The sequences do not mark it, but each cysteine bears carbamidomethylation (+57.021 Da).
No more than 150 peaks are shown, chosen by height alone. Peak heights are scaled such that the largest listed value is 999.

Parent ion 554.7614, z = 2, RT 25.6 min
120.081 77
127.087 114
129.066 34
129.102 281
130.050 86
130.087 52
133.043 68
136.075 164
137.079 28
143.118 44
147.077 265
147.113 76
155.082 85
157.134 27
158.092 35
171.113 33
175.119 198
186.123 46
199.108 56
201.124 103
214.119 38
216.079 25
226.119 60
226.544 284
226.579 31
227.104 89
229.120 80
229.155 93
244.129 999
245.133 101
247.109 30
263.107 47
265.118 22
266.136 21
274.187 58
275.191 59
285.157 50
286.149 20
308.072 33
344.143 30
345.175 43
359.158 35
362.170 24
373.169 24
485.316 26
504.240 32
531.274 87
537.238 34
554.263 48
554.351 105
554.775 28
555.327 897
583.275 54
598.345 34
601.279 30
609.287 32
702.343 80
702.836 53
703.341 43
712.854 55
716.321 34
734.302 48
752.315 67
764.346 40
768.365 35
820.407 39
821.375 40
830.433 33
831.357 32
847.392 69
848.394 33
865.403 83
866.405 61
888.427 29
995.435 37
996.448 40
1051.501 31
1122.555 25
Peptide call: IDDKEYTPQ
Probability correct: 0.99
Modifications: none
Chemical formula: C48H73N11O19
Monoisotopic mass: 1107.5084 Da
Bonds covered: 7 of 8
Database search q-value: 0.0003
Protein match: Chaperone protein DnaK (dnaK, A0ABX5QS20)
Location: 85-93
Organism: Fervidobacterium changbaicum
Measured neutral mass: 1107.508 Da
Residues whose order the peaks leave open: K4-E5
Explained peaks: y1 at 147.077 | y2 at 244.129 | y3 at 345.175 | y8 at 995.435 | b2 at 229.120 | b3 at 344.143 | b5 at 601.279 | b6 at 764.346 | b7 at 865.403 | y1-H2O at 129.066 | y1-NH3 at 130.050 | y2-H2O at 226.119 | y2-NH3 at 227.104 | b5-H2O at 583.275 | b7-H2O at 847.392 | a2 at 201.124 | int(TP-CO) at 171.113 | int(TP) at 199.108 | int(YT-H2O) at 247.109 | int(YT) at 265.118 | int(DDK) at 359.158 | int(YTP) at 362.170 | int(DKE) at 373.169 | imm. Y at 136.075 | imm. Y 13C at 137.079 | y2 13C at 245.133 | b7-H2O 13C at 848.394 | b7 13C at 866.405

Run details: Sample organism: Fervidobacterium changbaicum. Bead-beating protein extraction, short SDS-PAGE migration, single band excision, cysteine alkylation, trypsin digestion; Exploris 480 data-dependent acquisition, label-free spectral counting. Digestion of the proteins employed trypsin. Data acquired on Orbitrap Exploris 480.